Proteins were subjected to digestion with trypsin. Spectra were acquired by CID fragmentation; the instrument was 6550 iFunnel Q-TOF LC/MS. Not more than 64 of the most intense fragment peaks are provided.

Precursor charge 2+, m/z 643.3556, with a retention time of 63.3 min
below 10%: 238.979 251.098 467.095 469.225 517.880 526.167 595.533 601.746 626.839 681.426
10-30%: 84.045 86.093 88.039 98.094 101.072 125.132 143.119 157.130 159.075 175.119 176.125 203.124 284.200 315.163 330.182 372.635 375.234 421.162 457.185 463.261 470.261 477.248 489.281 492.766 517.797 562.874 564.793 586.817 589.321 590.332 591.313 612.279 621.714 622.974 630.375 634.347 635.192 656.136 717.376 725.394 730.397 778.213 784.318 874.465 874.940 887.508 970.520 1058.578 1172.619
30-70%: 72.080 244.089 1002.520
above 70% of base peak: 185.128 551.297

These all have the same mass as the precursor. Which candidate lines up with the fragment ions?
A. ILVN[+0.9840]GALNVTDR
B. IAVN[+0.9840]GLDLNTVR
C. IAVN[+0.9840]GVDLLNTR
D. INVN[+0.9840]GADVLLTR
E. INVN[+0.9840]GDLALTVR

Option: B; peptide: IAVN[+0.9840]GLDLNTVR. Matched b and y ions: 4 for A, 11 for B, 8 for C, 4 for D and 5 for E.

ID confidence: confident
Peak assignments:
y1	175.119
y3	375.234
y4	489.281
y6	717.376
y8	887.508
y9	1002.520
y10++	551.297
y11	1172.619
y11++	586.817
b2	185.128
b3	284.200
y9-H2O++	492.766
precursor-H2O++	634.347
V immonium	72.080
D immonium	88.039